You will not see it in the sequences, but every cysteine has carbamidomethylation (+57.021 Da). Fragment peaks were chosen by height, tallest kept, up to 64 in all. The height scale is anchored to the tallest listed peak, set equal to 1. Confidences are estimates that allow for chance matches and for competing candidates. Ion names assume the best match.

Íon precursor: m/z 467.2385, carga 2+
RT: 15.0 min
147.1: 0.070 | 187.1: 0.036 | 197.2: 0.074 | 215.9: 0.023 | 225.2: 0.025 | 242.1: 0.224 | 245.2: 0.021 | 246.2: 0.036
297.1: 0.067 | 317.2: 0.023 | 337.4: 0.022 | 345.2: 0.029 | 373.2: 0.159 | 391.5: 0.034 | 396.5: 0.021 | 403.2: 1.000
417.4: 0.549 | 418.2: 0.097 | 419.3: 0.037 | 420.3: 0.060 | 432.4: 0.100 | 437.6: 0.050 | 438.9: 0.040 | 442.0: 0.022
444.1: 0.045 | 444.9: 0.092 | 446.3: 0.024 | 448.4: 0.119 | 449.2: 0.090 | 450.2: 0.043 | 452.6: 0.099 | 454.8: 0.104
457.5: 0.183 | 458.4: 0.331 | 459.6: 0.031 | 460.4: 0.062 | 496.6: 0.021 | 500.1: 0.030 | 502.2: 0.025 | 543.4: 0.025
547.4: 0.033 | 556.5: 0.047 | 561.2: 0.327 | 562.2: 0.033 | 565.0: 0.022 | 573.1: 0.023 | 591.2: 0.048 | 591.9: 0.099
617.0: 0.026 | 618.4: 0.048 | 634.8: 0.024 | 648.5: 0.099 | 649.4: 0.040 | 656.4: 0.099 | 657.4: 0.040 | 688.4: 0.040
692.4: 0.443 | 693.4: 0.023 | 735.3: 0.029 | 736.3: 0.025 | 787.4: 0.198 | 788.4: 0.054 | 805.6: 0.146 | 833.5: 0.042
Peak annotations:
* 147.1 = y(1)
* 246.2 = y(2)
* 317.2 = y(3)
* 432.4 = y(4)
* 561.2 = y(5)
* 692.4 = y(6)
* 805.6 = y(7)
* 403.2 = y(7)++
* 242.1 = b(3)
* 373.2 = b(4)
* 502.2 = b(5)
* 688.4 = b(7)
* 787.4 = b(8)
* 458.4 = p-H2O++
* 562.2 = y(5) iso1
* 693.4 = y(6) iso1
Likeliest peptide: GALMEDAVK (almost certain, 99%)
Molecular formula: C39H68N10O14S | Intensity explained: 52% | Backbone bonds with an ion: 7 of 8 | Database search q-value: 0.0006 | Source protein: [acyl-carrier-protein] S-malonyltransferase (Tb09.211.3020, Q38DK4) | Observed mass: 932.462 Da | Residues whose order the peaks leave open: G1-A2

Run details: Sample from Trypanosoma brucei brucei TREU927. Affinity-purified small subunit assembly intermediate of the Trypanosoma brucei mitochondrial ribosome was analysed by LC-MS/MS to inventory mitoribosomal proteins and maturation factors. The inventory supported a cryo-EM structure. No comparison groups are designed. Sample conditions: strain: TREU927; material: affinity-purified mitoribosomal small subunit assembly intermediate. Enzyme used for proteolysis: trypsin. Instrument used: LTQ Orbitrap Elite. Expect fragment mass errors of up to 0.5 m/z.